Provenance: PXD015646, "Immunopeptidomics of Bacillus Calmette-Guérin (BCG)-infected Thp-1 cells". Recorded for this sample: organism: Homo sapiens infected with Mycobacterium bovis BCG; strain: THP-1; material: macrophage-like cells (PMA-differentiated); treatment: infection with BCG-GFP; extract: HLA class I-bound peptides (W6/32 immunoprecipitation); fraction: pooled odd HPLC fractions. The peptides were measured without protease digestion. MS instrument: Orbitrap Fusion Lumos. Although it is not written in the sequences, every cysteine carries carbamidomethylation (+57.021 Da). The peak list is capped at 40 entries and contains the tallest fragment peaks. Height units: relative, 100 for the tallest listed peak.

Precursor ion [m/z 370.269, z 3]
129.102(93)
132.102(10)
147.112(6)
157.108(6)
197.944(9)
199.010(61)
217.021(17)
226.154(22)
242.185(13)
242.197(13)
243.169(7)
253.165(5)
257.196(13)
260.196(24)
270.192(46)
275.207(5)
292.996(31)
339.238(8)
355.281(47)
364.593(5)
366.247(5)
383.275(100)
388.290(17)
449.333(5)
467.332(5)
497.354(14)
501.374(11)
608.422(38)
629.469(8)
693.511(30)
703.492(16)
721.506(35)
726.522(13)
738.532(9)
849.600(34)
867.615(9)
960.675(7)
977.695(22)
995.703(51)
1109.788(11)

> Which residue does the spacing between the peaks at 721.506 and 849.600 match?
The gap equals 128.094 and corresponds to lysine (K), which has a residue mass of 128.095.

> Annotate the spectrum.
383.275 b3+, 355.281 a3+, 270.192 b2+, 608.422 b5+, 721.506 b6+, 849.600 b7+, 693.511 a6+, 260.196 y2+, 977.695 b8+, 226.154 PK internal, 388.290 y3+, 703.492 b6-H2O+, 726.522 y6+, 242.197 a2+, 242.185 y2-H2O+, 257.196 KK internal, 501.374 y4+, 132.102 y1+, 629.469 y5+, 339.238 LPK internal, 960.675 b8-NH3+, 243.169 y2-NH3+, 366.247 b3-NH3+, 364.593 p-NH3+++, 467.332 PKLK internal, 253.165 b2-NH3+

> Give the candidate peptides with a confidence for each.
RLLPKLKKI (0.99)